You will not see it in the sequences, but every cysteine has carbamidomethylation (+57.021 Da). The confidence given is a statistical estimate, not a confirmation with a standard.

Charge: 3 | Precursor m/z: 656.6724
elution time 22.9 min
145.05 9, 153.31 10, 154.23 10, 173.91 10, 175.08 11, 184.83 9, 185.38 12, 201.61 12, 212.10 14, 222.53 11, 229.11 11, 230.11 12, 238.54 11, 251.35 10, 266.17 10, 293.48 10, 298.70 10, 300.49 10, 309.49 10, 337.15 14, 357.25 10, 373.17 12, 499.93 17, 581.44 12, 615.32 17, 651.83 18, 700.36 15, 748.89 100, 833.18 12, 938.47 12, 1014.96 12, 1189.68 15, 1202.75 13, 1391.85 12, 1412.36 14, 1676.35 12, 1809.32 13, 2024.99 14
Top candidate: [+42.0106]-TTQVPPHSVQVHTTTHR 0.90
PTMs: acetylation on the N-terminus
Theoretical neutral mass: 1966.9973 Da
Matched intensity: 30%
Measured neutral mass: 1966.995 Da
Ions assigned:
b3 373.17
y5 615.32
y11++ 651.83
y12++ 700.36
y13++ 748.89

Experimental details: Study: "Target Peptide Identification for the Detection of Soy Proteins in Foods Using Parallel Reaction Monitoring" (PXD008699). The analysed material came from Glycine max. Digestion of the proteins employed trypsin. How were the spectra acquired? On Q Exactive, using HCD.